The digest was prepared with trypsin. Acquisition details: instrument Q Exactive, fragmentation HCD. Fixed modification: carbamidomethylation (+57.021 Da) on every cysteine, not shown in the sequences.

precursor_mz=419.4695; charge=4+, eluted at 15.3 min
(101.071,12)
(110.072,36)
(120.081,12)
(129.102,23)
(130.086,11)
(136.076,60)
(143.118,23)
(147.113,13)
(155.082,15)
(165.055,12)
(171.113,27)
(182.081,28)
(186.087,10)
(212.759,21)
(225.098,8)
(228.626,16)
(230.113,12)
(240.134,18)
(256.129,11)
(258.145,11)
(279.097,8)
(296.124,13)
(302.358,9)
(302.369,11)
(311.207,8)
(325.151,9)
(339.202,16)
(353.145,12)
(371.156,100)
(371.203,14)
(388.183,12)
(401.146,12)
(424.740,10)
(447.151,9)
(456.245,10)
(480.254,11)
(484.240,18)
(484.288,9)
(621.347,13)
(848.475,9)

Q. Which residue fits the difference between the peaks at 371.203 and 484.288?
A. Observed 113.085, residue mass 113.084, matched to leucine or isoleucine (L/I).

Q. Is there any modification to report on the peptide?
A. No, none.

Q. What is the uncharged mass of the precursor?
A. 1673.849 Da; that is (m/z − 1.00728) times 4.

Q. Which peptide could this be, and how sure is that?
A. PGTDINTQVQHLSHK
Reliability: very high

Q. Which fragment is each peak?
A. 101.071 = imm Q, 110.072 = imm H, 129.102 = y1-H2O, 130.086 = y1-NH3, 147.113 = y1, 155.082 = b2, 225.098 = int. SH, 230.113 = int. TQ, 256.129 = b3, 353.145 = b4-H2O, 371.156 = b4, 371.203 = y3, 424.740 = y7++, 456.245 = a5, 480.254 = y8-NH3++, 484.240 = b5, 484.288 = y4, 621.347 = y5, 848.475 = y7

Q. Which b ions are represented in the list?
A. b2, b3, b4 and b5.

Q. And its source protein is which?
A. Murein L,D-transpeptidase catalytic domain family protein (C3928_08540, A0A2S6F053), residues 27 to 41; number of other genes with the same peptide: 1.